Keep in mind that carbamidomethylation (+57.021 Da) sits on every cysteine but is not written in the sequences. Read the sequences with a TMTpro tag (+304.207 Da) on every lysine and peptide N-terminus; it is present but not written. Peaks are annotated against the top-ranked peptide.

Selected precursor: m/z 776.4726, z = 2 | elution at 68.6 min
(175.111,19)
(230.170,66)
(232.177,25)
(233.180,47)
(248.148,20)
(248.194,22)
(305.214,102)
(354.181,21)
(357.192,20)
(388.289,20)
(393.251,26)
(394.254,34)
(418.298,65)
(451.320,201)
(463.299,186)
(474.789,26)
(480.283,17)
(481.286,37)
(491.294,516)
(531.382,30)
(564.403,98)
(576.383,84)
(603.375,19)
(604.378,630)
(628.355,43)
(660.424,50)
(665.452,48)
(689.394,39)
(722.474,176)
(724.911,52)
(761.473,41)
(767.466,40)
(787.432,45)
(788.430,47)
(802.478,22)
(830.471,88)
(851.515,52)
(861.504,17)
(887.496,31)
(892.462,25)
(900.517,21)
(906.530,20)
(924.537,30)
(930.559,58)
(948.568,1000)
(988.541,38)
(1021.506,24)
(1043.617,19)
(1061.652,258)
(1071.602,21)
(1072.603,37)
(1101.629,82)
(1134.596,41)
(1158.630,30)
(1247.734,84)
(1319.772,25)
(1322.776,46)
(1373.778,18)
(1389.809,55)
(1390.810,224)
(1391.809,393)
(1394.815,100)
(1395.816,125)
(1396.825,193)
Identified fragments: 451.320 [y1] | 564.403 [y2] | 665.452 [y3] | 722.474 [y4] | 851.515 [y5] | 948.568 [y6] | 474.789 [y6²⁺] | 1061.652 [y7] | 491.294 [b1] | 604.378 [b2] | 830.471 [b4] | 887.496 [b5] | 988.541 [b6] | 1101.629 [b7] | 930.559 [y6-H2O] | 463.299 [a1] | 576.383 [a2] | 802.478 [a4] | 767.466 [p-H2O²⁺] | 305.214 [whole tag]
Leading candidate: WLPEGTLK (prob. 99%)
Modified residues: only the fixed ones; Formula: C61[13C]14H120N12[15N]4O18; Share of listed intensity explained: 61%; Bond coverage: 7 of 7; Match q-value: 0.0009; Measured neutral mass: 1550.931 Da

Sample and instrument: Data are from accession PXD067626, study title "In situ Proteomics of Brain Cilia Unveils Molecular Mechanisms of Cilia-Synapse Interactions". Taxonomy: Mus musculus. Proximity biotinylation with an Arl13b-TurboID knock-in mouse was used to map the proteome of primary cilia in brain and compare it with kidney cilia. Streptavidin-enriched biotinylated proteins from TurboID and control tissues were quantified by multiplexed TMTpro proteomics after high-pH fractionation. The sample: extract: streptavidin-enriched biotinylated proteins; fraction: fraction 9. Proteins were digested with trypsin. For these spectra the fragmentation method was HCD.